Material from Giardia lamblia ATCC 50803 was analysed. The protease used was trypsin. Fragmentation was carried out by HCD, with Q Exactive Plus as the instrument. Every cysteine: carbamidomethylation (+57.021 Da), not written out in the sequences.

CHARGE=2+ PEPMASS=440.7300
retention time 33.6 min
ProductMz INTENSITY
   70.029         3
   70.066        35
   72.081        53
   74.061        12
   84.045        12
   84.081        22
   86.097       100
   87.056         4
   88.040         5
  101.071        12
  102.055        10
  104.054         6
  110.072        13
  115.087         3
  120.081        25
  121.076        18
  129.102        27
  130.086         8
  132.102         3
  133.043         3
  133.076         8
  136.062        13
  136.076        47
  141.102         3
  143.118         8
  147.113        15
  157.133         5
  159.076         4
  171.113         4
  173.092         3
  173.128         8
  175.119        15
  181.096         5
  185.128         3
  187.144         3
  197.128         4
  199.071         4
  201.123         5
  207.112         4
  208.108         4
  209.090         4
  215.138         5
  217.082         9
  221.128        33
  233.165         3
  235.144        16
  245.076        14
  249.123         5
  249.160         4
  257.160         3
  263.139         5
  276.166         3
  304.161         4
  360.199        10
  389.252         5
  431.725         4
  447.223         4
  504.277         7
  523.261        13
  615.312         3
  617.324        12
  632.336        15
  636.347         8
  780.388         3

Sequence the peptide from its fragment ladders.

At charge 2+, a precursor m/z of 440.7300 gives a neutral mass of 879.445 Da.

Reading from the C-terminal end, the y series starts at water plus a proton (19.018):
y1 175.119: +156.101 = R
y2 276.166: +101.047 = T
y3 389.252: +113.086 = L/I
y4 504.277: +115.025 = D
y5 632.336: +128.059 = Q
MH+ exceeds the last y ion by 248.12, corresponding to possibly F + T

Partial sequence: <248.12>QDLTR. Each L may be isoleucine.

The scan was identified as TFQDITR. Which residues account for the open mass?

TF weighs 248.116, for the gap of 248.12.
Peptide mass: 879.445 Da (calculated).

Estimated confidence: 99%
Interpreted peaks: [(175.12, "y1"), (276.17, "y2"), (389.25, "y3"), (504.28, "y4"), (632.34, "y5"), (249.12, "b2"), (615.31, "y5-NH3"), (74.06, "a1"), (221.13, "a2"), (431.73, "precursor-H2O++"), (84.05, "immonium Q-NH3"), (86.10, "immonium L/I"), (88.04, "immonium D"), (101.07, "immonium Q"), (120.08, "immonium F")]